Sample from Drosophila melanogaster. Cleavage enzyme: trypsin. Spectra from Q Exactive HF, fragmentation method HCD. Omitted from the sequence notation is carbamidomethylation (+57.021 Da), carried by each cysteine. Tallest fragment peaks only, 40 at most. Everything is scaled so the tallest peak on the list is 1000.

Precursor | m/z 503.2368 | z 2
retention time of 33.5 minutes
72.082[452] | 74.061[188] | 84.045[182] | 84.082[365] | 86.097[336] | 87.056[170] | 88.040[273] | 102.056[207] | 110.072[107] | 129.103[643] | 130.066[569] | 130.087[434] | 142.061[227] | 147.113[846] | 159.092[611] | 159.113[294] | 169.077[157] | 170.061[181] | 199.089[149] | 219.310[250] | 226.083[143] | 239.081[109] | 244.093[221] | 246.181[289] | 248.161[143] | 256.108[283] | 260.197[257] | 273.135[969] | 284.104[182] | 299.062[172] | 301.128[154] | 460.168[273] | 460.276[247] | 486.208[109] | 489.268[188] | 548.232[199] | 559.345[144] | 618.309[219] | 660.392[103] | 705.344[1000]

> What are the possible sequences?
NWSENEVK
Certainty: 99%

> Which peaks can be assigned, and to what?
{"147.11": "y1", "246.18": "y2", "489.27": "y4", "618.31": "y5", "705.34": "y6", "301.13": "b2", "129.10": "y1-H2O", "130.09": "y1-NH3", "284.10": "b2-NH3", "87.06": "a1", "273.14": "a2", "226.08": "internal EN-H2O", "244.09": "internal EN", "460.17": "internal SENE", "72.08": "Imm-V", "84.05": "Imm-E-H2O", "84.08": "Imm-K-NH3", "102.06": "Imm-E", "159.09": "Imm-W"}

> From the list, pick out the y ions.
y1, y2, y4, y5 and y6.

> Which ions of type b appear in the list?
b2.

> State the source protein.
Large ribosomal subunit protein uL29m (mRpL47, Q8T3V6), residues 68 to 75.

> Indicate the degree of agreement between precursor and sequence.
+2.7 ppm, based on a calculated m/z of 503.2354.